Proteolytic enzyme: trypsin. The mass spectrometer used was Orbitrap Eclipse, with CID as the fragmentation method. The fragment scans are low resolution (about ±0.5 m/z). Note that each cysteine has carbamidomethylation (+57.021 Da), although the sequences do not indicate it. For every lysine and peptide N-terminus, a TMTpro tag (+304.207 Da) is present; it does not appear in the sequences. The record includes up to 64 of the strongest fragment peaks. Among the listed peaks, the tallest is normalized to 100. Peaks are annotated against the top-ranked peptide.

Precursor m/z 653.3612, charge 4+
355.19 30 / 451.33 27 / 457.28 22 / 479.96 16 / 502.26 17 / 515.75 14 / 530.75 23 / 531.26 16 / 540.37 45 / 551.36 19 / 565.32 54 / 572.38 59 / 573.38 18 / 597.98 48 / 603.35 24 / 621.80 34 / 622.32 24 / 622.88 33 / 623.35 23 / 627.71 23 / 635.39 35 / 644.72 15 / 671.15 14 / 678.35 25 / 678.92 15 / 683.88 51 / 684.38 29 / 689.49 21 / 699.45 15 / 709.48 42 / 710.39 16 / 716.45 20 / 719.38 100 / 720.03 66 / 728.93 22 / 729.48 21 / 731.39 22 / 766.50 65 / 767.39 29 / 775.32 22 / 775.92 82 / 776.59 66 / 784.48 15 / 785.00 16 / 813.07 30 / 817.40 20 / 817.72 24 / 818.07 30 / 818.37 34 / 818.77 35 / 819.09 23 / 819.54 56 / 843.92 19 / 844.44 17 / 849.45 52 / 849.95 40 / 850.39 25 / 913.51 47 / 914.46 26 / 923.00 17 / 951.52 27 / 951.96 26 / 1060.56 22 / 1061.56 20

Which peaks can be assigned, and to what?
572.38 y5; 709.48 y6; 766.50 y7; 913.51 y8; 1060.56 y9; 530.75 y9^2; 540.37 b4^2; 597.98 b5^2; 683.88 b7^2; 719.38 b8^2; 775.92 b9^2; 849.45 b10^2; 923.00 b11^2; 951.52 b12^2; 813.07 b17^3; 573.38 y5 M+1; 710.39 y6 M+1; 767.39 y7 M+1; 914.46 y8 M+1

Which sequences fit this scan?
DNLKDGDALFFGHGLNIR
Confidence: firm, 99%
Close rivals: none in contention

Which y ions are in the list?
y5, y6, y7, y8 and y9.

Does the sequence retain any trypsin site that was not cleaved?
Number missed: 1, directly after K4.

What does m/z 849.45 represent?
The ion at m/z 849.45 is b10^2, corresponding to the first 10 residues (DNLKDGDALF), charge 2+.

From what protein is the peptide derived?
Ketol-acid reductoisomerase (NADP(+)) (ilvC, A0ABY3WLM2), residues 96 to 113.